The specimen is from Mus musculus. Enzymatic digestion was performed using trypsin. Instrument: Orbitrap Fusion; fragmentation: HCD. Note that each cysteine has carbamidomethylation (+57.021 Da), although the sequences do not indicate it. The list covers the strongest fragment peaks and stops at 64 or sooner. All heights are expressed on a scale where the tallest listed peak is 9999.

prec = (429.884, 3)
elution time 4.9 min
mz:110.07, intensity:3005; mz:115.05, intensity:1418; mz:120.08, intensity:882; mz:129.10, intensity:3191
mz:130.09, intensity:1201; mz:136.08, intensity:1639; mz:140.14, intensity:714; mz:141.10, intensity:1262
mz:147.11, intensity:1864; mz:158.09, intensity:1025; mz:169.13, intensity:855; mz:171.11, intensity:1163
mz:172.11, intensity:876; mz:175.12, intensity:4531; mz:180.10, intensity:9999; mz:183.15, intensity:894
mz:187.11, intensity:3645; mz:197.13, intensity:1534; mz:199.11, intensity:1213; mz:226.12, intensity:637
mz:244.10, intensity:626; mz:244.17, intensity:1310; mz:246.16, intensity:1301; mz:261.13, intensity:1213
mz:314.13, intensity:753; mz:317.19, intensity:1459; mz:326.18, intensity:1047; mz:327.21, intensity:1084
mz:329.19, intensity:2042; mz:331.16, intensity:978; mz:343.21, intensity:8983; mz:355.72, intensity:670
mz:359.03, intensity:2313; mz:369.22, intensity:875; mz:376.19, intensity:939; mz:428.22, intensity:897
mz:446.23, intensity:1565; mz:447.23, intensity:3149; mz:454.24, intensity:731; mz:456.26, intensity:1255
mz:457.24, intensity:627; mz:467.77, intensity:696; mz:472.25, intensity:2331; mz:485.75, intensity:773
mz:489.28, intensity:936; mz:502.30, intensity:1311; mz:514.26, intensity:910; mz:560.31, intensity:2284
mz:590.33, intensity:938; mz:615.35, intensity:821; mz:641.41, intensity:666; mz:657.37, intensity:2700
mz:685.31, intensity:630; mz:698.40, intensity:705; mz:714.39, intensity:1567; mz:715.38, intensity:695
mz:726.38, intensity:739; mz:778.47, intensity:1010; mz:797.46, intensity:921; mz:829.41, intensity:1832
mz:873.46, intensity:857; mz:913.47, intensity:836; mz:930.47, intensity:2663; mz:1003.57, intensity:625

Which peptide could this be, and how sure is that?
- IM[Oxidation]PTDK[GG]EPAR [0.99]

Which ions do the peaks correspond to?
175.12: y_1
246.16: y_2
343.21: y_3
172.11: y_3^2+
472.25: y_4
714.39: y_5
829.41: y_6
930.47: y_7
514.26: y_8^2+
261.13: b_2
158.09: y_1-NH3
326.18: y_3-NH3
454.24: y_4-H2O
197.13: b_2-CH4SO
314.13: internal-PTD
685.31: internal-PTDK[GG]E

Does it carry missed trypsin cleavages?
No missed sites.

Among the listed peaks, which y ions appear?
y1, y2, y3, y4, y5, y6, y7 and y8.